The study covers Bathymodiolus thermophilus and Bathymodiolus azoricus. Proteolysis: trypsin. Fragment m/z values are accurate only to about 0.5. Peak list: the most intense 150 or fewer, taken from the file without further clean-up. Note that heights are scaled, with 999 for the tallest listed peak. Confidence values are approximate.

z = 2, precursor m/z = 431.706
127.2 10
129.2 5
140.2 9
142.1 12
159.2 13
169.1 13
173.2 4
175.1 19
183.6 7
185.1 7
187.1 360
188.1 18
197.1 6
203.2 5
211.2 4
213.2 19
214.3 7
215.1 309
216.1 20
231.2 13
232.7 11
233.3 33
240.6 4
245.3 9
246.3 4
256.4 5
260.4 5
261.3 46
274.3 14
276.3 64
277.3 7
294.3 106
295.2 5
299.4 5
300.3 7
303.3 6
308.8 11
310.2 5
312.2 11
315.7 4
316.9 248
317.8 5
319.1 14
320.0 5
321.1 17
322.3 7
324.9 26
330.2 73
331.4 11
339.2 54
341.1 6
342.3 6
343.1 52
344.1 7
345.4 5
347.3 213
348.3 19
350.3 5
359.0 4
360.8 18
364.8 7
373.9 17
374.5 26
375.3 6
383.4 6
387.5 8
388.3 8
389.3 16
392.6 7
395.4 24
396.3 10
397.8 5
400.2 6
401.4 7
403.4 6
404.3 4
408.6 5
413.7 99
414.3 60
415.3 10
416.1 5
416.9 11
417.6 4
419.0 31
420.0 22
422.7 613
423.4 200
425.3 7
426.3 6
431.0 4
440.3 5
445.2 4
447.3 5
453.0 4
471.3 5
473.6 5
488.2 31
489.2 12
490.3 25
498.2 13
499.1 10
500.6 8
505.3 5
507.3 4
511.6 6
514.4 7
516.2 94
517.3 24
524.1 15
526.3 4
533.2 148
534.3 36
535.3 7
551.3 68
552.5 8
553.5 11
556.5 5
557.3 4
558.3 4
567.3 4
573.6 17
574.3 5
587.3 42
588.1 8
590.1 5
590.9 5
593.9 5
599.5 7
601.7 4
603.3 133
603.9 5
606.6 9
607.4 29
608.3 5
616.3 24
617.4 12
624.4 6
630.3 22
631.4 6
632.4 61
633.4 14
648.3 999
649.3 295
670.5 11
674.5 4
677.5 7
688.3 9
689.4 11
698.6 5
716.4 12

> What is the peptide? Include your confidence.
DVDWATR
Assignment confidence: secure

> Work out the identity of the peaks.
187.1 a2 | 215.1 b2 | 276.3 y2 | 324.9 y5²⁺ | 347.3 y3 | 422.7 parent-H2O²⁺ | 488.2 a4 | 516.2 b4 | 517.3 b4 M+1 | 533.2 y4 | 534.3 y4 M+1 | 587.3 b5 | 588.1 b5 M+1 | 630.3 y5-H2O | 631.4 y5-H2O M+1 | 648.3 y5 | 649.3 y5 M+1

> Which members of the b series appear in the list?
b2, b4 and b5.